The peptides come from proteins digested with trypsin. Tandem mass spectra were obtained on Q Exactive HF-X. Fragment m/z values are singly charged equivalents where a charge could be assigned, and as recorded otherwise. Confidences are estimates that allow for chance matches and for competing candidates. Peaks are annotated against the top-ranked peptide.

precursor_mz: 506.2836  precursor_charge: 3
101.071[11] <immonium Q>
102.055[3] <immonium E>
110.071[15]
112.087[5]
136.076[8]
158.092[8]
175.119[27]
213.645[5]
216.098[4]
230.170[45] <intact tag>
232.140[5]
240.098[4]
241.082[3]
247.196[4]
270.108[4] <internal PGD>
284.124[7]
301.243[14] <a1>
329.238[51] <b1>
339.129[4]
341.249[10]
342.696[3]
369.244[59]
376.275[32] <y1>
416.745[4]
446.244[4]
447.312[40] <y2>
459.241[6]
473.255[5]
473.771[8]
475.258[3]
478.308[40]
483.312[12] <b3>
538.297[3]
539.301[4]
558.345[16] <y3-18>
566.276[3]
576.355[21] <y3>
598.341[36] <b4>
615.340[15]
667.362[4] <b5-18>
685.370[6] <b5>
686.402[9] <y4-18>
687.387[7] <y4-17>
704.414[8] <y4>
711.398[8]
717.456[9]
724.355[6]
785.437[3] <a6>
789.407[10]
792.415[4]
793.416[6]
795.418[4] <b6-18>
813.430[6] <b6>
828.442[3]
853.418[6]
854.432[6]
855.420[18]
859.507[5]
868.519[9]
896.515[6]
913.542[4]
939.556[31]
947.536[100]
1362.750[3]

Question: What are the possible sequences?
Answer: [TMT6plex]-VPGDSQQEAK[TMT6plex] [near certain]